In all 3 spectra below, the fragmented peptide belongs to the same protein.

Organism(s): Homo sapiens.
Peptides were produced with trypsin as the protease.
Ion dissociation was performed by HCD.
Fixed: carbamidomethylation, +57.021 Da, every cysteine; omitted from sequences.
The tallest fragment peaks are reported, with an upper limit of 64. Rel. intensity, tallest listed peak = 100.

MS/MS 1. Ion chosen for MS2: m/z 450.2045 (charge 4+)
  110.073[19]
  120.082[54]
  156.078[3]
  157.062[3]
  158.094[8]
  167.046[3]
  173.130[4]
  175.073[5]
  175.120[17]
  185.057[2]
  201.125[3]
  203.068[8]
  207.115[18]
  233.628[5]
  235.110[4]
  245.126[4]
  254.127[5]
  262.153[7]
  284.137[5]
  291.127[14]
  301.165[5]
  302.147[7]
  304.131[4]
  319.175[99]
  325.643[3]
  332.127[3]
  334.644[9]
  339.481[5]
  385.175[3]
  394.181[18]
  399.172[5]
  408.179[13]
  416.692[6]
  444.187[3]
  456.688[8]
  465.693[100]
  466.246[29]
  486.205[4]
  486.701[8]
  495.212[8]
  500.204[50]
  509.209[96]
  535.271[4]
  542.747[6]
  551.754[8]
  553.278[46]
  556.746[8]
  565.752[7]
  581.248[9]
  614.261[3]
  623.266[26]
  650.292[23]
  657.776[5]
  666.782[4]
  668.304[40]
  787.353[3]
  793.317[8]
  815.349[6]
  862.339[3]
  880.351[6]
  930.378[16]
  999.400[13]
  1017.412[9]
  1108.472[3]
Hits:
1. HGRDDSFDSLDSFGSR (99%)
Fragment assignments: 110.073 immonium H | 120.082 immonium F | 156.078 b4+++ | 158.094 y1-NH3 | 173.130 SL-CO internal | 175.073 DS-CO internal | 175.120 y1 | 185.057 DS-H2O internal | 201.125 SL internal | 203.068 DS internal | 207.115 SF-CO internal | 233.628 y4++ | 235.110 SF internal | 245.126 y2-NH3 | 262.153 y2 | 291.127 b5++ | 301.165 y3-H2O | 302.147 y3-NH3 | 319.175 y3 | 325.643 b6-H2O++ | 334.644 b6++ | 399.172 b7-H2O++ | 408.179 b7++ | 444.187 GRDD internal | 456.688 b8-H2O++ | 465.693 b8++ | 466.246 y4 | 500.204 b9-H2O++ | 509.209 b9++ | 535.271 y5-H2O | 553.278 y5 | 556.746 b10-H2O++ | 565.752 b10++ | 581.248 b5 | 614.261 b11-H2O++ | 623.266 b11++ | 650.292 y6-H2O | 657.776 b12-H2O++ | 666.782 b12++ | 668.304 y6 | 787.353 a7 | 815.349 b7 | 930.378 b8 | 999.400 b9-H2O | 1017.412 b9

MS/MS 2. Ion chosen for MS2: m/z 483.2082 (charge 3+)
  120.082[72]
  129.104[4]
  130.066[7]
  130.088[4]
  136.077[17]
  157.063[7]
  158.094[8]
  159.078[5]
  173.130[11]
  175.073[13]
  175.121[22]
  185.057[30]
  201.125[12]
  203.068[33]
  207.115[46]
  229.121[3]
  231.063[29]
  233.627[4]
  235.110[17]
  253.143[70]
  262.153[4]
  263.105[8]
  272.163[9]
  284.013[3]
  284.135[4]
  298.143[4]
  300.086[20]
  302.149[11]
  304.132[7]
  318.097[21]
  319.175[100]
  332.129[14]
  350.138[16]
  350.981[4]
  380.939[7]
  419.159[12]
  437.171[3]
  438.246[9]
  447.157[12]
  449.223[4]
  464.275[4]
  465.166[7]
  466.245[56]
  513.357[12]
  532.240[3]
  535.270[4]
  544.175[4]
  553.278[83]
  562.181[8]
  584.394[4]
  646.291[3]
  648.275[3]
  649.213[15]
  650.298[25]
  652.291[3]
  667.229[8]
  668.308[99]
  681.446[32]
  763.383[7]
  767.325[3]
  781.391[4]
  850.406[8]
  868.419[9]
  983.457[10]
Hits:
1. DDSFDSLDSFGSR (99%)
Fragment assignments: 120.082 immonium F | 158.094 y1-NH3 | 173.130 SL-CO internal | 175.121 y1 | 201.125 SL internal | 203.068 a2 | 207.115 SF-CO internal | 229.121 LD internal | 231.063 b2 | 233.627 y4++ | 235.110 SF internal | 262.153 y2 | 263.105 FD internal | 300.086 b3-H2O | 302.149 y3-NH3 | 318.097 b3 | 319.175 y3 | 332.129 DSF-H2O internal | 350.138 DSF internal | 437.171 a4 | 447.157 b4-H2O | 449.223 y4-NH3 | 465.166 b4 | 466.245 y4 | 535.270 y5-H2O | 553.278 y5 | 562.181 b5-H2O | 649.213 b6-H2O | 650.298 y6-H2O | 667.229 b6 | 668.308 y6 | 763.383 y7-H2O | 781.391 y7 | 850.406 y8-H2O | 868.419 y8 | 983.457 y9

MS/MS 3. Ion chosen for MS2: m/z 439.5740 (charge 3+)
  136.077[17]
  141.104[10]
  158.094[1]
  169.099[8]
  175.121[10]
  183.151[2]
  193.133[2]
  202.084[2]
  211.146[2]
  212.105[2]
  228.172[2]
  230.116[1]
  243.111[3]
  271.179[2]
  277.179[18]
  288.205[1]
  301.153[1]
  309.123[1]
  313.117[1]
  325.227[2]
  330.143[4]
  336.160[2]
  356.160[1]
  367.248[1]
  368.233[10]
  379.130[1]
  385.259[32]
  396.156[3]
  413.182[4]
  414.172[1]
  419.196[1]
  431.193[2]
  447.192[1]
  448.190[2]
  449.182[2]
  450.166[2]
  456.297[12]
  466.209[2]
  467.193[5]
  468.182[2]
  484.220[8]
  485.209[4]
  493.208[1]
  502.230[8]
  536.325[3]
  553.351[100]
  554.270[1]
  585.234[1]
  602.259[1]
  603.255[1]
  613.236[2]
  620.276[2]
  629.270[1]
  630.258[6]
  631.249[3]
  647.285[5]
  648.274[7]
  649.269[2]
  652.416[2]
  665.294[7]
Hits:
1. SNQTAYVPAPLR (99%)
Fragment assignments: 136.077 immonium Y | 141.104 PA-CO internal | 158.094 y1-NH3 | 169.099 PA internal | 175.121 y1 | 183.151 PL-CO internal | 193.133 y3++ | 202.084 b2 | 211.146 PL internal | 212.105 QT-H2O internal | 230.116 QT internal | 243.111 NQ internal | 271.179 y2-NH3 | 277.179 y5++ | 288.205 y2 | 301.153 QTA internal | 313.117 b3-NH3 | 330.143 b3 | 336.160 TAY internal | 367.248 y3-H2O | 368.233 y3-NH3 | 385.259 y3 | 413.182 b4-H2O | 431.193 b4 | 456.297 y4 | 484.220 b5-H2O | 502.230 b5 | 536.325 y5-NH3 | 553.351 y5 | 647.285 b6-H2O | 648.274 b6-NH3 | 652.416 y6 | 665.294 b6

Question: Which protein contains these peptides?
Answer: LIM and calponin homology domains-containing protein 1 (LIMCH1, Q9UPQ0).

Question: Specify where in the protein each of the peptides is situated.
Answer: HGRDDSFDSLDSFGSR (196-211), DDSFDSLDSFGSR (199-211), SNQTAYVPAPLR (274-285).

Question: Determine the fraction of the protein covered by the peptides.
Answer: The protein has 1083 residues and they cover 28 of them (3%).